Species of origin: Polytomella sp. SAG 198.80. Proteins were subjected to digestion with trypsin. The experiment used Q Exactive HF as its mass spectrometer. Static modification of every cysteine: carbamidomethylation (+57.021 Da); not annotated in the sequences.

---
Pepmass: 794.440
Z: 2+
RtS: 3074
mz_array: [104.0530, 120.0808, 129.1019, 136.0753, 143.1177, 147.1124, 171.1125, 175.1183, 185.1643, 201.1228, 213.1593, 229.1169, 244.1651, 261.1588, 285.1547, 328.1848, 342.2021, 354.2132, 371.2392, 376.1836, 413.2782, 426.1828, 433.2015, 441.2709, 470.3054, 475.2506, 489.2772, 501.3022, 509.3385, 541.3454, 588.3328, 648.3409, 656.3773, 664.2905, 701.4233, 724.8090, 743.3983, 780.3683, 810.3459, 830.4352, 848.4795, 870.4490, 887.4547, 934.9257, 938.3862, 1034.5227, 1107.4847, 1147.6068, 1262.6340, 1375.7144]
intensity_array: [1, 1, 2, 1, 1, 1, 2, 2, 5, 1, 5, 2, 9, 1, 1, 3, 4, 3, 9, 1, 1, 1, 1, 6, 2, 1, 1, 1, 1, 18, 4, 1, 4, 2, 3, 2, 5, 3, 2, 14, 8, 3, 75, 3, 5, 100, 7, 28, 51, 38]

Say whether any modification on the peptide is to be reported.
No, there is none to report.

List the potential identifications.
LVLDLFGSSDAVPVR, probability 0.99

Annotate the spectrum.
[(175.1183, "y1"), (371.2392, "y3"), (470.3054, "y4"), (541.3454, "y5"), (656.3773, "y6"), (743.3983, "y7"), (830.4352, "y8"), (887.4547, "y9"), (1034.5227, "y10"), (1147.6068, "y11"), (1262.6340, "y12"), (1375.7144, "y13"), (213.1593, "b2"), (441.2709, "b4"), (701.4233, "b6"), (354.2132, "y3-NH3"), (185.1643, "a2"), (413.2782, "a4"), (143.1177, "internal AV-CO"), (171.1125, "internal AV"), (201.1228, "internal LD-CO"), (229.1169, "internal LD"), (261.1588, "internal LF"), (328.1848, "internal VLD"), (342.2021, "internal LDL"), (376.1836, "internal DLF"), (120.0808, "imm F")]

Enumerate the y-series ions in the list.
y1, y3, y4, y5, y6, y7, y8, y9, y10, y11, y12 and y13.

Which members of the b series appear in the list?
b2, b4 and b6.

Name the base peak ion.
The ion at m/z 1034.5227 is y10, corresponding to the last 10 residues (FGSSDAVPVR), charge 1+.

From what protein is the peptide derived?
Nucleolar complex protein 2 homolog (PPAR00522_LOCUS11839, A0A7S0YEI8, Polytomella parva), residues 177 to 191; number of other genes with the same peptide: 1.